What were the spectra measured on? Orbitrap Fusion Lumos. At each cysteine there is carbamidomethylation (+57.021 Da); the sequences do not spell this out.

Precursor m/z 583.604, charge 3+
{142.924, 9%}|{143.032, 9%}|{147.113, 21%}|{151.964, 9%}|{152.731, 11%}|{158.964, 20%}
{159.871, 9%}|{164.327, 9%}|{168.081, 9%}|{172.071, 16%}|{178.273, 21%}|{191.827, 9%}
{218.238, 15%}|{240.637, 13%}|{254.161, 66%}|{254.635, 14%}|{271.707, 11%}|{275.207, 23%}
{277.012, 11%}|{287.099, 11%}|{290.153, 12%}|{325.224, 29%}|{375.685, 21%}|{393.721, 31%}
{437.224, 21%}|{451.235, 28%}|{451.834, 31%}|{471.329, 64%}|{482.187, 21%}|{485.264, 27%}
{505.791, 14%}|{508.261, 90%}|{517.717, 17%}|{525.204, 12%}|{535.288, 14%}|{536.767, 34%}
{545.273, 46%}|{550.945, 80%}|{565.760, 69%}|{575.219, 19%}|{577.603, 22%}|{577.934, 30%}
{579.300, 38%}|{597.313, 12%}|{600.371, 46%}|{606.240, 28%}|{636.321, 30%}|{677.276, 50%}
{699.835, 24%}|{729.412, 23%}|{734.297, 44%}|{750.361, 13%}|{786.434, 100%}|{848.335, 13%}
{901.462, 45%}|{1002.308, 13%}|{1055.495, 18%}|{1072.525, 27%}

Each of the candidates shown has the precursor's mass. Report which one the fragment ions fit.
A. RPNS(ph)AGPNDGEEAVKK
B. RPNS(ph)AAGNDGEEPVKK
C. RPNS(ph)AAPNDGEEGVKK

Answer: B

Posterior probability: 99%
Labelled peaks:
  147.113 y1
  275.207 y2
  471.329 y4
  600.371 y5
  729.412 y6
  786.434 y7
  393.721 y7²⁺
  901.462 y8
  451.235 y8²⁺
  508.261 y9²⁺
  1072.525 y10
  536.767 y10²⁺
  254.161 b2
  606.240 b5
  677.276 b6
  734.297 b7
  848.335 b8
  482.187 b9²⁺
  575.219 b11²⁺
  1055.495 y10-NH3
  437.224 b4-H3PO4
  254.635 b5-H3PO4²⁺
  579.300 b6-H3PO4
  290.153 b6-H3PO4²⁺
  636.321 b7-H3PO4
  750.361 b8-H3PO4
  375.685 b8-H3PO4²⁺
  550.945 precursor-H3PO4³⁺
  577.603 precursor-H2O³⁺
  577.934 precursor-NH3³⁺
  172.071 internal GN
  287.099 internal GND
  325.224 internal PVK